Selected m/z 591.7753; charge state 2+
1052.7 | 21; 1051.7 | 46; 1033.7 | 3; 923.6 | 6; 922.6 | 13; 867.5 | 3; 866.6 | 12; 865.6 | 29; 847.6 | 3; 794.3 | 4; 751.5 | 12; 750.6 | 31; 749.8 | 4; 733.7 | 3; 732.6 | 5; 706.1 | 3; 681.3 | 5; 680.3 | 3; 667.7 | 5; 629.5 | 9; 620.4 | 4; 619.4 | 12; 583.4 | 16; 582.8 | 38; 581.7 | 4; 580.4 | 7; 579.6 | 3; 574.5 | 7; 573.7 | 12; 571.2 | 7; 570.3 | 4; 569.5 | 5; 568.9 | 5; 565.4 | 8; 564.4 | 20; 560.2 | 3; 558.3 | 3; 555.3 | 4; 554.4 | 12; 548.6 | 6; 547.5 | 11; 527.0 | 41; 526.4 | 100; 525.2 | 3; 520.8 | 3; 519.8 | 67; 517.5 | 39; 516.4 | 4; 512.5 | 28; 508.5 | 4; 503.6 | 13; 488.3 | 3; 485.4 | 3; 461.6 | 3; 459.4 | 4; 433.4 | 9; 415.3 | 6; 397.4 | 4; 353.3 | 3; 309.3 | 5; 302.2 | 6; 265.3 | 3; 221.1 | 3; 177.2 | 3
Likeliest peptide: SPHELWDGEL - 99%
Share of listed intensity explained: 49%; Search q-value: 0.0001; Protein match: NADP-dependent oxidoreductase domain-containing protein (SELMODRAFT_267594, D8RNU8); Location: 309-318; Precursor neutral mass: 1181.536 Da
Peak labels: 415.3 is y4-H2O; 433.4 is y4 or b4-H2O; 526.4 is b9(2+); 547.5 is b5-NH3; 564.4 is b5; 565.4 is b5 iso1; 582.8 is parent-H2O(2+); 619.4 is y5; 620.4 is y5 iso1; 750.6 is b6; 751.5 is b6 iso1; 847.6 is b7-H2O; 865.6 is b7; 866.6 is b7 iso1; 922.6 is b8; 923.6 is b8 iso1; 1051.7 is b9; 1052.7 is b9 iso1

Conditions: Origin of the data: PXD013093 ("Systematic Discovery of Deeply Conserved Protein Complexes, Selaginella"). Organism(s): Selaginella moellendorffii. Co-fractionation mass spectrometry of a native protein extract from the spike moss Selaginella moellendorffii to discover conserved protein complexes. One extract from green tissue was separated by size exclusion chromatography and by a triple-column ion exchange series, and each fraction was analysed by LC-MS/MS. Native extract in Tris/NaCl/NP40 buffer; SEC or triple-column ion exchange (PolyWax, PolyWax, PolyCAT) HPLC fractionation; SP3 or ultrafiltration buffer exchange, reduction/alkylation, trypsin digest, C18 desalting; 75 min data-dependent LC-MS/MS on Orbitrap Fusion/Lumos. Experimental condition: run type: fraction series; material: green tissue; extract: native protein extract, size exclusion chromatography; fraction: SEC fraction 26. The digest was prepared with trypsin. The instrument in this experiment was Orbitrap Fusion Lumos. Fragments were measured at unit resolution, so match them within 0.5 m/z.